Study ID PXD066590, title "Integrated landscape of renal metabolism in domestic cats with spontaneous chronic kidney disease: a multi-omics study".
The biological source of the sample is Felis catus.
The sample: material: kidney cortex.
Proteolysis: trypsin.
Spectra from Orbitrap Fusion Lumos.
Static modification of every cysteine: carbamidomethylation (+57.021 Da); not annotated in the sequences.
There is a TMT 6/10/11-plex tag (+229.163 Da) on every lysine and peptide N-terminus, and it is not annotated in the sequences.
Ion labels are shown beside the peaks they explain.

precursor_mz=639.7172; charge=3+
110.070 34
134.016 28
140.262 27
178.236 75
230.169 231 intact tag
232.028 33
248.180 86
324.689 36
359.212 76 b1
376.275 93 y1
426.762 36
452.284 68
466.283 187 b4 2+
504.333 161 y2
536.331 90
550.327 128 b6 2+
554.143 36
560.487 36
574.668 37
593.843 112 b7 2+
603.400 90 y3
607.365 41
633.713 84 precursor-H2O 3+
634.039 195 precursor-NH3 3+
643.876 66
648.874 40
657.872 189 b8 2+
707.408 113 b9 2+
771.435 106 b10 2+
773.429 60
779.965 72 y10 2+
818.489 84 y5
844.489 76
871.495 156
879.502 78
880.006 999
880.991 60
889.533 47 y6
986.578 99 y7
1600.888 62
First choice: ESKQPASQVQK (99%)
Mods: only the fixed ones
Monoisotopic mass: 1916.1300 Da
Error: -0.1 ppm
Matched intensity: 48%
Bond coverage: 8 of 10
Protein: MICOS complex subunit MIC60 (IMMT, A0ABI7VZU1)
Position in protein: 120-130
Taxon: Felis catus
Neutral mass: 1916.130 Da